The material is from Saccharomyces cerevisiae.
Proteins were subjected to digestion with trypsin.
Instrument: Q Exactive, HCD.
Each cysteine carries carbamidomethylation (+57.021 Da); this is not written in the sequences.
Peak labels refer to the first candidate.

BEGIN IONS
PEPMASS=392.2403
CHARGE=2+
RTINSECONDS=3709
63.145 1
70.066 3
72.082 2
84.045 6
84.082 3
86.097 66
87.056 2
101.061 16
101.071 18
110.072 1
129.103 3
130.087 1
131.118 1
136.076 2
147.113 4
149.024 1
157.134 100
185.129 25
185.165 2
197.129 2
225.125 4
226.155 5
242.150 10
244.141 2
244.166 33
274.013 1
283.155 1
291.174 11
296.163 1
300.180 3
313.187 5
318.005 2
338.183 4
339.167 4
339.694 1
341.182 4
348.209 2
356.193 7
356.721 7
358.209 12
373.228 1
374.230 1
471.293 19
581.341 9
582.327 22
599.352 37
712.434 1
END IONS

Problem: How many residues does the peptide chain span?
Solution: 7 residues.

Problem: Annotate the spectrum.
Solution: 147.113 y1 +K, 244.166 y2 +P, 358.209 y3 +N, 471.293 y4 +L, 599.352 y5 +Q, 300.180 y5 2+, 712.434 y6 +L, 356.721 y6 2+, 185.129 b2 +AL, 313.187 b3 +Q, 129.103 y1-H2O, 130.087 y1-NH3, 226.155 y2-H2O, 341.182 y3-NH3, 582.327 y5-NH3, 348.209 y6-NH3 2+, 296.163 b3-NH3, 157.134 a2, 242.150 internal LQ, 356.193 internal QLN, 70.066 imm. P, 84.045 imm. Q-NH3, 84.082 imm. K-NH3, 86.097 imm. L/I, 87.056 imm. N, 101.071 imm. Q

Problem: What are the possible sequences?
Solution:
1) ALQLNPK (0.99)

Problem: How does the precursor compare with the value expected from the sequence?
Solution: Expected m/z 392.2398; deviation +1.3 ppm.

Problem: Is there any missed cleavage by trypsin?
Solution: No missed sites.

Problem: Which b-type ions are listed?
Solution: b2 and b3.